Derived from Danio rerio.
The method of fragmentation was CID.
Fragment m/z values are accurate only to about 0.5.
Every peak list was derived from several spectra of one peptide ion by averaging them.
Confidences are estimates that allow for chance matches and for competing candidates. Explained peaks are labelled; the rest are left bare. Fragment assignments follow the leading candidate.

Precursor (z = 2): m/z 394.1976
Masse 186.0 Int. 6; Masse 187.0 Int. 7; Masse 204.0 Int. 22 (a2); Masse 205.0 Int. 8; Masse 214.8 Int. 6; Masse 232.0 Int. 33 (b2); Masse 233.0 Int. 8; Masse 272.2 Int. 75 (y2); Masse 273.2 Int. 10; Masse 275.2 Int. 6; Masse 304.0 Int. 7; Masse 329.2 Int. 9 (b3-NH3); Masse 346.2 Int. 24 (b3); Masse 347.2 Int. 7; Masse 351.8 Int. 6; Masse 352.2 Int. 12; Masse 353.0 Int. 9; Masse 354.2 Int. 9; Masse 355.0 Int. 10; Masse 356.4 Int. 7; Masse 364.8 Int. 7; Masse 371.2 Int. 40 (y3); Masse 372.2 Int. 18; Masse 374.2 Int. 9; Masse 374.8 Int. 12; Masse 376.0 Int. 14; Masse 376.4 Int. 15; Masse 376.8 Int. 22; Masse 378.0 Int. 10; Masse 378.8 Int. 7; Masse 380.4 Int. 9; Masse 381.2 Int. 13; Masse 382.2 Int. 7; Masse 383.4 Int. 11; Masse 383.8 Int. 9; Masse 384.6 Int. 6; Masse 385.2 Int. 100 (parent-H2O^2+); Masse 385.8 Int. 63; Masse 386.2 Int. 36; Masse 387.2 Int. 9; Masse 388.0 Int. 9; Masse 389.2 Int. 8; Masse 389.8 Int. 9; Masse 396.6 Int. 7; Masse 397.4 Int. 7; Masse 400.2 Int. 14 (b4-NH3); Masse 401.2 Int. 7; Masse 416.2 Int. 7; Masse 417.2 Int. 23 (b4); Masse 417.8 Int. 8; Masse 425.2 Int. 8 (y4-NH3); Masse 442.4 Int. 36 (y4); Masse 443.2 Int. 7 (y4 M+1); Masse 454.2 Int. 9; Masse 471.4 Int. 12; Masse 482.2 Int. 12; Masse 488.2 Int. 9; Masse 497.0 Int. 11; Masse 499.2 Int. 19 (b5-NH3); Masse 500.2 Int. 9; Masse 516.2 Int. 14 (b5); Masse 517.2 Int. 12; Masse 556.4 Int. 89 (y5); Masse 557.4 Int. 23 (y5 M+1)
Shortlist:
1) C[Carbamidomethyl]ANAVPR (confidence 0.95)
Chemical formula: C31H54N12O10S; Stretches of unproven order: C1-A2, P6-R7